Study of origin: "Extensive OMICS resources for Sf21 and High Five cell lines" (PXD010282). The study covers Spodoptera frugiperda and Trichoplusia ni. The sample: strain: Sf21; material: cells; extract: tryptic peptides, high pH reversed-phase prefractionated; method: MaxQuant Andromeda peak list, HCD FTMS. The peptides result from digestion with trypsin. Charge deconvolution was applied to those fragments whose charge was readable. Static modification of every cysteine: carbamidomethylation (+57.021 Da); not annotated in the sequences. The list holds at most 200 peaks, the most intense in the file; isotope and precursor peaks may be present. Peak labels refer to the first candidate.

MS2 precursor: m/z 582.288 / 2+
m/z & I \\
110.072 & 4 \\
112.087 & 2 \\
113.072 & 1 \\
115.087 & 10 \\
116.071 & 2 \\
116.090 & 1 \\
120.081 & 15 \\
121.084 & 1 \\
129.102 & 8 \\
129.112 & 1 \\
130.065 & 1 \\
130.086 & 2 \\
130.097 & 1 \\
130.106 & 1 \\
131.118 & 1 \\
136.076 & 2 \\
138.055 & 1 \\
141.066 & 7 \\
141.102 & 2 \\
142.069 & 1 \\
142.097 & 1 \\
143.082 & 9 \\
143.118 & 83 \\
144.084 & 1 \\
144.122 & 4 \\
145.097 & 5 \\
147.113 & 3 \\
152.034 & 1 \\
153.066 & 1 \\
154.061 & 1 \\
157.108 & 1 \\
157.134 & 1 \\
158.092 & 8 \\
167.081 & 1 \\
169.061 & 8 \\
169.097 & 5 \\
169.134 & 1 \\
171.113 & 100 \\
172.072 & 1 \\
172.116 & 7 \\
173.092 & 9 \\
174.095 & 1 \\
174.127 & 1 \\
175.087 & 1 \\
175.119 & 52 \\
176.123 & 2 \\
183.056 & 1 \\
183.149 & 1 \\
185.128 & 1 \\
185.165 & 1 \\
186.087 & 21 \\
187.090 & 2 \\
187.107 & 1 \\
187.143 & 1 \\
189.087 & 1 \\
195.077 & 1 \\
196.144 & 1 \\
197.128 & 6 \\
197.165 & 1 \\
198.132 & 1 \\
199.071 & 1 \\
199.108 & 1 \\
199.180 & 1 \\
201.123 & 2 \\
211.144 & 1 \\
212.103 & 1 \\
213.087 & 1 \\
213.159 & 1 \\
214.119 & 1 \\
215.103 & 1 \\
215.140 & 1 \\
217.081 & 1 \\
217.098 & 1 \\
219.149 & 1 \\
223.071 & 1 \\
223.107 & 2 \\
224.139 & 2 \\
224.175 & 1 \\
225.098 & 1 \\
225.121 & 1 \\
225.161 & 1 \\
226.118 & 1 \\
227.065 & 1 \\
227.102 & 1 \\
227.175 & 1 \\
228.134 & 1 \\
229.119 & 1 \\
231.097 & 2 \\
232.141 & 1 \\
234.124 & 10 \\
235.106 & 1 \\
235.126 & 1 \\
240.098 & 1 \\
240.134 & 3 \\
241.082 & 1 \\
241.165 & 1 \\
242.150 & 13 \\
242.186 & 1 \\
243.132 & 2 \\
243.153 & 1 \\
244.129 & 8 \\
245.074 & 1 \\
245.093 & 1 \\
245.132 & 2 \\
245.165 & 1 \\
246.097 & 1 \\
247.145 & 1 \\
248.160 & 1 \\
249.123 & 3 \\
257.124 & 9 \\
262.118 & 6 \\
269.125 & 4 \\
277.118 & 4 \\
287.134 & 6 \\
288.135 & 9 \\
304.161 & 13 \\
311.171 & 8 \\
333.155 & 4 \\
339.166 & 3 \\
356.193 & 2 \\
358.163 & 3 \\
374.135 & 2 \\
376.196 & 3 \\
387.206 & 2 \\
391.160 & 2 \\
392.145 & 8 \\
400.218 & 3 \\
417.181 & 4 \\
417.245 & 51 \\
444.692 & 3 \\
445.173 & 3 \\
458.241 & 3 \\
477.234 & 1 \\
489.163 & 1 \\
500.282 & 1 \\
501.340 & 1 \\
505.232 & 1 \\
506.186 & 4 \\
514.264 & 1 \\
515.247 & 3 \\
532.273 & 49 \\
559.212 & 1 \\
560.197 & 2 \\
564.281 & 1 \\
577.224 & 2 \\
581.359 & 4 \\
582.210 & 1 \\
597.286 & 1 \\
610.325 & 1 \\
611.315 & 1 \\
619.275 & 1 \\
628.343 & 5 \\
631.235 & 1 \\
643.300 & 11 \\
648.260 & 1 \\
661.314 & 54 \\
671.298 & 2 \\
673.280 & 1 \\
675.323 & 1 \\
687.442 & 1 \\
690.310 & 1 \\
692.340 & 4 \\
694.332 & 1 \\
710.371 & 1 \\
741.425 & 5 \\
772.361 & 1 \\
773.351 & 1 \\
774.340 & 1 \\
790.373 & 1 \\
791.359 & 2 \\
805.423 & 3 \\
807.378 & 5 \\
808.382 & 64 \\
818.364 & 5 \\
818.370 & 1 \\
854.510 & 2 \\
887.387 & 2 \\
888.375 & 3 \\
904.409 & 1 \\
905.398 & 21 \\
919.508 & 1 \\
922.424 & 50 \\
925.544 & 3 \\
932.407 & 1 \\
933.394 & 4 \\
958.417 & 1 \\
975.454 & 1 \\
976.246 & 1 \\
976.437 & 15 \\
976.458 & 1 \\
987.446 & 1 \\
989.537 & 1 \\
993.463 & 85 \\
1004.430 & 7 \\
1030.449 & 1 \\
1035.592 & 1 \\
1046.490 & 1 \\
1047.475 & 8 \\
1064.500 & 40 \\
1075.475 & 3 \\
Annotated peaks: 112.087 -> immonium R-17; 115.087 -> internal AA-28; 116.090 -> internal AA-28 iso1; 120.081 -> immonium F; 121.084 -> immonium F iso1; 129.112 -> immonium R; 143.082 -> internal AA; 143.118 -> a2; 144.084 -> internal AA iso1; 144.122 -> a2 iso1; 157.108 -> y1-18; 158.092 -> y1-17; 171.113 -> b2; 172.116 -> b2 iso1; 175.119 -> y1; 176.123 -> y1 iso1; 186.087 -> internal AN; 187.090 -> internal AN iso1; 201.123 -> internal DI-28; 215.140 -> internal IE-28; 224.139 -> b3-18; 225.121 -> internal IE-18; 229.119 -> internal DI; 234.124 -> internal NF-28; 235.126 -> internal NF-28 iso1; 242.150 -> b3; 243.132 -> internal IE; 243.153 -> b3 iso1; 249.123 -> internal FE-28; 257.124 -> internal AAN; 262.118 -> internal NF; 277.118 -> internal FE; 287.134 -> y2-17; 304.161 -> y2; 333.155 -> internal ANF; 339.166 -> b4-17; 356.193 -> b4; 358.163 -> internal EDI; 374.135 -> internal FED-18; 391.160 -> internal NFE; 392.145 -> internal FED; 400.218 -> y3-17; 417.245 -> y3; 505.232 -> internal FEDI; 506.186 -> internal NFED; 514.264 -> y4-18; 515.247 -> y4-17; 532.273 -> y4; 643.300 -> y5-18; 661.314 -> y5; 790.373 -> y6-18; 791.359 -> y6-17; 808.382 -> y6; 904.409 -> y7-18; 905.398 -> y7-17; 922.424 -> y7; 975.454 -> y8-18; 976.437 -> y8-17; 976.458 -> y8-18 iso1; 993.463 -> y8; 1046.490 -> y9-18; 1047.475 -> y9-17; 1064.500 -> y9
Putative IDs:
* VAANFEDIER	0.99
PTMs: none | Backbone bonds with an ion: 9 of 9 | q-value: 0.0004